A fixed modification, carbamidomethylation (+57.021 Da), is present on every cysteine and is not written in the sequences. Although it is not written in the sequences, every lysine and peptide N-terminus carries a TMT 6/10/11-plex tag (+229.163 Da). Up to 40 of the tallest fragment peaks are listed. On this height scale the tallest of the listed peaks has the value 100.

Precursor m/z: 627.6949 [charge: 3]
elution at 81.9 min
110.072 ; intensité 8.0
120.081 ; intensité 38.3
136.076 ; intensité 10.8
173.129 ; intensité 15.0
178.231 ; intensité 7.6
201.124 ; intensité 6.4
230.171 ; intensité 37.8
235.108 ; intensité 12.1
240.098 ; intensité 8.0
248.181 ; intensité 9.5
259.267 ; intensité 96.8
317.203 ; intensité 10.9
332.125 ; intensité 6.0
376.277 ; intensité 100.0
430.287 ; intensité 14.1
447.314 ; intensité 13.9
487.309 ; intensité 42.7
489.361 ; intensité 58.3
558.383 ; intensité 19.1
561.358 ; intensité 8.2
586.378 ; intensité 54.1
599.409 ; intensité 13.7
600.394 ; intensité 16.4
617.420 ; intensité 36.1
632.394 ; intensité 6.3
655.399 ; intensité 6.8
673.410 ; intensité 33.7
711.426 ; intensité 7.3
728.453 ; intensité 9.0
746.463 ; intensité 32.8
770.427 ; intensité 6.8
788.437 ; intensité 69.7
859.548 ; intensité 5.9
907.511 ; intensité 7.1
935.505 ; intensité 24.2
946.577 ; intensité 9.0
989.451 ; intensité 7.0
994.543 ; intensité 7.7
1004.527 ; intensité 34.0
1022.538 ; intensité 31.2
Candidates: {"SIGVSN[+0.9840]FSLEQLK": "99%"}
Mods: deamidation on N6
Monoisotopic mass: 1880.0661 Da
Intensity explained: 80%
Bonds covered: 12 of 12
Protein: Aldo-keto reductase IolS (iolS, P46336)
Residues: 151-163
Labelled peaks: imm(F) 120.081; SL-CO internal 173.129; SL internal 201.124; cleaved tag 230.171; FS internal 235.108; b1 317.203; y1 376.277; b2 430.287; b3 487.309; y2 489.361; a4 558.383; b4 586.378; y3-H2O 599.409; y3-NH3 600.394; y3 617.420; b5-H2O 655.399; b5 673.410; y4-H2O 728.453; y4 746.463; b6-H2O 770.427; b6 788.437; y5 859.548; a7 907.511; b7 935.505; y6 946.577; a8 994.543; b8-H2O 1004.527; b8 1022.538

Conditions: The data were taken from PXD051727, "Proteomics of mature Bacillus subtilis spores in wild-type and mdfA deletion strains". Source species: Bacillus subtilis PY79. Conditions of this sample: strain: PY79; material: mature spores; extract: high pH reversed-phase peptide fraction; fraction: 5. The proteins had been digested by trypsin. Instrument used: Orbitrap Fusion.